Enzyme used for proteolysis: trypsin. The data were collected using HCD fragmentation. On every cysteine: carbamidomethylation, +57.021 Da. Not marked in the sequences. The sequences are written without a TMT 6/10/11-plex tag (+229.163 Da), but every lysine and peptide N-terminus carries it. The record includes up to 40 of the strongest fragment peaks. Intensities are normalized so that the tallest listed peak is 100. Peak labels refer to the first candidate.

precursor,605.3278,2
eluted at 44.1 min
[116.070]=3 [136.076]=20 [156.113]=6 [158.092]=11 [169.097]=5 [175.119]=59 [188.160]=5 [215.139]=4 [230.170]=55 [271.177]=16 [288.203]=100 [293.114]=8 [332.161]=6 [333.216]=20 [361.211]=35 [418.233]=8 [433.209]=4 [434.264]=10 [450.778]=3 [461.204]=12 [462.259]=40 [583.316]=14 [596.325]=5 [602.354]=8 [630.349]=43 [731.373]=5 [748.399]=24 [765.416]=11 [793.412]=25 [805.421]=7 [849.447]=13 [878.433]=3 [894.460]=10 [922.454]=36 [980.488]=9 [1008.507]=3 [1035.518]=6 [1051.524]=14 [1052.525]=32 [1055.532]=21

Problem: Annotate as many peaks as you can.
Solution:
175.119 y1 +R
288.203 y2 +I
748.399 y6
849.447 y7 +T
361.211 b1 +M
462.259 b2 +T
630.349 b4 +PA
793.412 b5 +Y
922.454 b6 +E
158.092 y1-17
271.177 y2-17
731.373 y6-17
333.216 a1
434.264 a2
602.354 a4
765.416 a5
894.460 a6
596.325 p-18^2
169.097 PA internal
293.114 YE internal
332.161 PAY internal
433.209 TPAY internal
461.204 PAYE internal
136.076 Y immonium
230.170 intact tag

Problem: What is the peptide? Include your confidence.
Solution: MTPAYEIR, probability 99%

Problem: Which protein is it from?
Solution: ATP-dependent RNA helicase A (Dhx9, O70133, Mus musculus), residues 17 to 24.